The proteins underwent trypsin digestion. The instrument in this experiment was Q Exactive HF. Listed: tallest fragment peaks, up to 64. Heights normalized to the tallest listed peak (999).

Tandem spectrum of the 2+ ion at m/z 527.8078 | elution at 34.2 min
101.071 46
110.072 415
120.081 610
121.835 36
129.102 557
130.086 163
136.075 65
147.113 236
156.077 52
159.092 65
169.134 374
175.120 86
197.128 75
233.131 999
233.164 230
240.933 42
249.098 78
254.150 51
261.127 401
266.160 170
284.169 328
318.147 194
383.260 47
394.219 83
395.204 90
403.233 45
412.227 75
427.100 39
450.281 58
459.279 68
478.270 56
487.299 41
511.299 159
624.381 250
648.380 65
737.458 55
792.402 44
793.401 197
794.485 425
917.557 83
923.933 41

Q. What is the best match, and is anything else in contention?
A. {"M(ox)LGILVQHK": "99%"}

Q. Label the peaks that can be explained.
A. 147.113 is y1+ | 284.169 is y2+ | 412.227 is y3+ | 511.299 is y4+ | 624.381 is y5+ | 737.458 is y6+ | 794.485 is y7+ | 261.127 is b2+ | 318.147 is b3+ | 129.102 is y1-H2O+ | 130.086 is y1-NH3+ | 266.160 is y2-H2O+ | 394.219 is y3-H2O+ | 395.204 is y3-NH3+ | 197.128 is b2-CH4SO+ | 254.150 is b3-CH4SO+ | 233.131 is a2+ | 101.071 is imm. Q | 110.072 is imm. H

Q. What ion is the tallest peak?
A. The annotation at m/z 233.131 is a2+, which stands for the first 2 residues (ML), charge 1+, minus CO.